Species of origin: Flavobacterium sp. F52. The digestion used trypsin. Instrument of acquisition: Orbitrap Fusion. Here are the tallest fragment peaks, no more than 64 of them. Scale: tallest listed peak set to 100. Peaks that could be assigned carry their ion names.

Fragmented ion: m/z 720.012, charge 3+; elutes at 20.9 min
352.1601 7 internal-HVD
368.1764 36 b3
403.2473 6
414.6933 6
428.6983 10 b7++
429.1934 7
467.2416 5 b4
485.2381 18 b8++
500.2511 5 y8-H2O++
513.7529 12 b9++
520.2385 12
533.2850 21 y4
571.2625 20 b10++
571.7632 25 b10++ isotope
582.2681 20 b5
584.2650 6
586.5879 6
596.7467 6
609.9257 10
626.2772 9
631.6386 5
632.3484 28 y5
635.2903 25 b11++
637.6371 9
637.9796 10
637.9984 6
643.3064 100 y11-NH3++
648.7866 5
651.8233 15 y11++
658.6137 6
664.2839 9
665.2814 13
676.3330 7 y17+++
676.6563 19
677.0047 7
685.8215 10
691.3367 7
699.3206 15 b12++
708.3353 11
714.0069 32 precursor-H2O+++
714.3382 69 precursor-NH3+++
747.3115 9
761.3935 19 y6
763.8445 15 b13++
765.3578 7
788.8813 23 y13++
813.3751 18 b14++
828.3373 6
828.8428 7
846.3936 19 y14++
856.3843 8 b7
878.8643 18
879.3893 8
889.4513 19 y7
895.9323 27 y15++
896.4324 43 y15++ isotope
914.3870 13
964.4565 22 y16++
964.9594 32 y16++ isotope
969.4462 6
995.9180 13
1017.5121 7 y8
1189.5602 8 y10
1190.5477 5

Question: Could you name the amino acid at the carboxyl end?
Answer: Arginine, R.

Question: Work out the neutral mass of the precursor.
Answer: First m/z − 1.00728, then × 3: 2157.014 Da.

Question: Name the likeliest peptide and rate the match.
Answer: MVHVDHHLGDQQEVMLNR
Match probability: 0.99